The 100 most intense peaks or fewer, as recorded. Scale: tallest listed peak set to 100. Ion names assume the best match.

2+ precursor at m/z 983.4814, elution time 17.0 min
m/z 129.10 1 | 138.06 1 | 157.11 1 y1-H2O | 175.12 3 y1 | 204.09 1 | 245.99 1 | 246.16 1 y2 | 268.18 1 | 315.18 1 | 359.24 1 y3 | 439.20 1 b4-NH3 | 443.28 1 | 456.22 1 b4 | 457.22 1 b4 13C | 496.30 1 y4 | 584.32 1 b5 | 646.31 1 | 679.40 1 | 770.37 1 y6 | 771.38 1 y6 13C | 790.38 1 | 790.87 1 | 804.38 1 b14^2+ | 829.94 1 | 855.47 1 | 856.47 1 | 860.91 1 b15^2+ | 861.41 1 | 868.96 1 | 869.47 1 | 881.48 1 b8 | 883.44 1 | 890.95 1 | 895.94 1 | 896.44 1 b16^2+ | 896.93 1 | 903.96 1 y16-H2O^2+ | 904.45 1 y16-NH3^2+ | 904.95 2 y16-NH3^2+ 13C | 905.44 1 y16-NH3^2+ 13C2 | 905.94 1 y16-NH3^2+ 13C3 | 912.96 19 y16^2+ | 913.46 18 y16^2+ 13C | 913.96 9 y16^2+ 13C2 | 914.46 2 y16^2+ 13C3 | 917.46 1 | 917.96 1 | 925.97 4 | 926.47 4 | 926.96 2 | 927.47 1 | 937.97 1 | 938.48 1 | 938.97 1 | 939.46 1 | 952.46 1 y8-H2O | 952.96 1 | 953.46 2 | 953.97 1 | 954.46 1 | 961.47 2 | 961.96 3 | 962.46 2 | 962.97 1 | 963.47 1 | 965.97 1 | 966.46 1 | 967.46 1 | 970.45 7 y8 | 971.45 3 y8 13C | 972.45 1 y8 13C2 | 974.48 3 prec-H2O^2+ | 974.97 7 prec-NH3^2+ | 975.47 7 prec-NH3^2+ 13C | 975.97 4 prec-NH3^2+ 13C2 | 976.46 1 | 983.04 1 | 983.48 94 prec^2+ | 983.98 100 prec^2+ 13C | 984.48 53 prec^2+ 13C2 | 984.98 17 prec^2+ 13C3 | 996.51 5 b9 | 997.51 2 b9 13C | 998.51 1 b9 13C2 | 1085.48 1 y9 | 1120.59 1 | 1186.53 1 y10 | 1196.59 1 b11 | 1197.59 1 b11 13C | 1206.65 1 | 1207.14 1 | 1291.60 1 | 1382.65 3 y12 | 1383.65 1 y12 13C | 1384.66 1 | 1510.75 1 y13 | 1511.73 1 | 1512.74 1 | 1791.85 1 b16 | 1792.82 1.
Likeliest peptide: (+26.02)-DGTRKPVTDAENC(+57.02)HLAR, probability 80% or another sequence or form, probability 20%
Measured neutral mass: 1964.948 Da

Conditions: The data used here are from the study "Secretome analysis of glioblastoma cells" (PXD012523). Species: Homo sapiens. Experimental condition: strain: LN308 glioblastoma cell line; material: conditioned medium (secretome); medium: serum-free DMEM; extract: ethanol-precipitated proteins, tryptic digest. Enzyme: trypsin. The instrument in this experiment was Q Exactive; ions were fragmented by HCD.